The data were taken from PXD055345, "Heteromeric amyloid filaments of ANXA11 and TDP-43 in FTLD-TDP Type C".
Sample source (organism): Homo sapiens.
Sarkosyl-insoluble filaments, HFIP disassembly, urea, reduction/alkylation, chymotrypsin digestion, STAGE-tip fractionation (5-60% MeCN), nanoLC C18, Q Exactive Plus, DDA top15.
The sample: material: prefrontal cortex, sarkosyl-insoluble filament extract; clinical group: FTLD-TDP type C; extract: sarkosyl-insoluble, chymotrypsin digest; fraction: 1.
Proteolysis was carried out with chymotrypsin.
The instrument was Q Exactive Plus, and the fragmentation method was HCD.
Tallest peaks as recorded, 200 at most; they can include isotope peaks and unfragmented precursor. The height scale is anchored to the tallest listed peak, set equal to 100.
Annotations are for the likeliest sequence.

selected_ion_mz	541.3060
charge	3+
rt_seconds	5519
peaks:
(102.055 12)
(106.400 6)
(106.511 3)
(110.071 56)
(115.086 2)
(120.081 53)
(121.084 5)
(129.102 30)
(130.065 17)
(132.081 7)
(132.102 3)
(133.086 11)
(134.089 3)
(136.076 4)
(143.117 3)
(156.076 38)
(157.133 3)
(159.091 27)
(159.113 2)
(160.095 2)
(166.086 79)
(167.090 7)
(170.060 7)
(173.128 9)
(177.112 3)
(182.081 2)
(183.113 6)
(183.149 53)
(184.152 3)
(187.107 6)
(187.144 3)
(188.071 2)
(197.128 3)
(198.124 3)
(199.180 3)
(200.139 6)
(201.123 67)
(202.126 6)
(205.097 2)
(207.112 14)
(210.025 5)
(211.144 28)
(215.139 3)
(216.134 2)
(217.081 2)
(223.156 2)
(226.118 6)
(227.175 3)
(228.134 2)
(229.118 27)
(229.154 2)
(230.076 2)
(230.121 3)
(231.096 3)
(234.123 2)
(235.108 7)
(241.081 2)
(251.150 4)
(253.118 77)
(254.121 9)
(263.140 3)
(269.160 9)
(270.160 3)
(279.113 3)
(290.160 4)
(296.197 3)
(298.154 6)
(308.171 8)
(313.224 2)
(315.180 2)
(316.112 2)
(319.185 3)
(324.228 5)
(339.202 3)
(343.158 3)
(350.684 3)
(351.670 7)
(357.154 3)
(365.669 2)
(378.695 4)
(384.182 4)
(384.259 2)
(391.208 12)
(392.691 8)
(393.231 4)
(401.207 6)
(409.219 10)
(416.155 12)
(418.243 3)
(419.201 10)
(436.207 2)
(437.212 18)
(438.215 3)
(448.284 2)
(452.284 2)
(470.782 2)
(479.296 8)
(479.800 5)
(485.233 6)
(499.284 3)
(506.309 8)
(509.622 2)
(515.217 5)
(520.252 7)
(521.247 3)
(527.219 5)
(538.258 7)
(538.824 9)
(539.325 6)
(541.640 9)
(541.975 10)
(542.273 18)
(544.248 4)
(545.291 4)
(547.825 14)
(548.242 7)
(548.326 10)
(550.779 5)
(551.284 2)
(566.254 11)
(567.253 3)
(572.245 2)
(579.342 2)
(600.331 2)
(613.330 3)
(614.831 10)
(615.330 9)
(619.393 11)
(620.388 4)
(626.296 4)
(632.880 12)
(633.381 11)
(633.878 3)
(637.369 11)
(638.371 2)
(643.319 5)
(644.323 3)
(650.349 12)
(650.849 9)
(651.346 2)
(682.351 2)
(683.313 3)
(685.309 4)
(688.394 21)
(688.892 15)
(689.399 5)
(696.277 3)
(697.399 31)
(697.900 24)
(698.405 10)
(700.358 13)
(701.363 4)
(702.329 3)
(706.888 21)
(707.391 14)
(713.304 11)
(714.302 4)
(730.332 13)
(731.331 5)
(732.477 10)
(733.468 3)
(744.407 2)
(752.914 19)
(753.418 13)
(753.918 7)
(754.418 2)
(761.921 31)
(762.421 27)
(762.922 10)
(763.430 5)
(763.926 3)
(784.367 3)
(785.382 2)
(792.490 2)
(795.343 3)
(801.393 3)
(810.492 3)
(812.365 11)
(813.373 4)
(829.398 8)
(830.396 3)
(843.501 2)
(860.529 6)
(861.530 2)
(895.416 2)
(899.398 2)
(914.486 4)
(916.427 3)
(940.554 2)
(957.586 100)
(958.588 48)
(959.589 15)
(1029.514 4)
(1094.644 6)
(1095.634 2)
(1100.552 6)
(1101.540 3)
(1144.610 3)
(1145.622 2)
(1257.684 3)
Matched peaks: Imm-E at 102.055, Imm-H at 110.071, Imm-F at 120.081, Imm-F M+1 at 121.084, y1 at 166.086, y1 M+1 at 167.090, int. PQ-28 at 198.124, int. II-28 at 199.180, a2 at 201.123, a2 M+1 at 202.126, int. LH-28 at 223.156, int. PQ at 226.118, int. II at 227.175, b2 at 229.118, b2 M+1 at 230.121, int. LH at 251.150, int. GLH at 308.171, int. EEG at 316.112, int. PQI at 339.202, b8-17^2+ at 437.212, int. PQII at 452.284, y8-17^2+ at 470.782, y8^2+ at 479.296, y8^2+ M+1 at 479.800, y4 at 506.309, y9^2+ at 547.825, y9^2+ M+1 at 548.326, y5 at 619.393, y11^2+ at 632.880, y11^2+ M+1 at 633.381, y11^2+ M+2 at 633.878, y12-18^2+ at 688.394, y12-18^2+ M+1 at 688.892, y12-18^2+ M+2 at 689.399, y12^2+ at 697.399, y12^2+ M+1 at 697.900, y12^2+ M+2 at 698.405, y6 at 732.477, y13-18^2+ at 752.914, y13-18^2+ M+1 at 753.418, y13-18^2+ M+2 at 753.918, y13-18^2+ M+3 at 754.418, y13^2+ at 761.921, y13^2+ M+1 at 762.421, y13^2+ M+2 at 762.922, y13^2+ M+3 at 763.430, y7-17 at 843.501, y7 at 860.529, y7 M+1 at 861.530, y8-17 at 940.554, y8 at 957.586, y8 M+1 at 958.588, y8 M+2 at 959.589, y9 at 1094.644
Possible identities: {"VEEGLHPQIIIRAF": 0.99}
Molecular formula: C75H120N20O20; Precursor mass error: -1.6 ppm; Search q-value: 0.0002
Another precursor seems to contribute: WKDNWVSF [z=2] - y2 at 253.118, b2 at 315.180, b4 at 544.248, b5 at 730.332, b6 at 829.398, b7 at 916.427